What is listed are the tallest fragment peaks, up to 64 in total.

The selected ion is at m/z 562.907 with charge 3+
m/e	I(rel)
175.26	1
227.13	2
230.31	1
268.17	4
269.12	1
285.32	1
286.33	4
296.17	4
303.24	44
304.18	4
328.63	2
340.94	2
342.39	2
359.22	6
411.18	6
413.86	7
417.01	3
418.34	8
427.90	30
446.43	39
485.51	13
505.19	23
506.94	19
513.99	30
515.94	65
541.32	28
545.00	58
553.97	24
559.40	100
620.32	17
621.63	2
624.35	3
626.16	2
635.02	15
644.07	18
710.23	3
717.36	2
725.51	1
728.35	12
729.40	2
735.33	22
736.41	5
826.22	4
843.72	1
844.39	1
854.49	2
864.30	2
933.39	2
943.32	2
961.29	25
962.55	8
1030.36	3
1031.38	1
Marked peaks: 303.24 [y_2+ +QR]; 505.19 [y_4+ +SD]; 620.32 [y_5+ +D]; 735.33 [y_6+ +D]; 359.22 [b_1+ +[TMT6plex]-E]; 446.43 [b_2+ +S]; 559.40 [b_3+ +L]; 635.02 [b_9++]; 933.39 [y_8-H3PO4+]; 1030.36 [y_9-H3PO4+]; 541.32 [b_3-H2O+]; 725.51 [b_5-H3PO4+]; 854.49 [b_6-H3PO4+]; 427.90 [b_6-H3PO4++]; 485.51 [b_7-H3PO4++]; 644.07 [b_10-H3PO4++]; 515.94 [y_9-H3PO4++ or y_8++]; 736.41 [y_6+ 13C]
Candidate: [TMT6plex]-ESLPS[Phospho]EDDSDQR
Reliability: strong
Could also be: [TMT6plex]-ES[Phospho]LPSEDDSDQR (very weak)
Chemical formula: C61[13C]4H105N17[15N]O32P; Calculated monoisotopic mass: 1685.6984 Da; Bond coverage: 8 of 11; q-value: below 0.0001; Protein match: Inactive tyrosine-protein kinase PRAG1 (PRAG1, Q86YV5); Location: 230-241; Protein's organism: Homo sapiens; Order not shown by the fragments: P4-E6, Q11-R12

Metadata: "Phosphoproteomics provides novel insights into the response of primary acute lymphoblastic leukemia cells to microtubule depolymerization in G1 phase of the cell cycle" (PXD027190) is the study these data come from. Sample species: Homo sapiens. The study asks which protein expression and phosphorylation changes follow microtubule depolymerization by vincristine in G1-phase primary acute lymphoblastic leukemia cells. Elutriated G1 cells were treated with vehicle or vincristine for 12 h, with or without palbociclib pretreatment to block death induction, in biological triplicate and measured by TMT-multiplexed phosphoproteomics and total proteomics. The peptides come from proteins digested with trypsin. Which instrument? Orbitrap Fusion Lumos. Fragment m/z values are accurate only to about 0.5.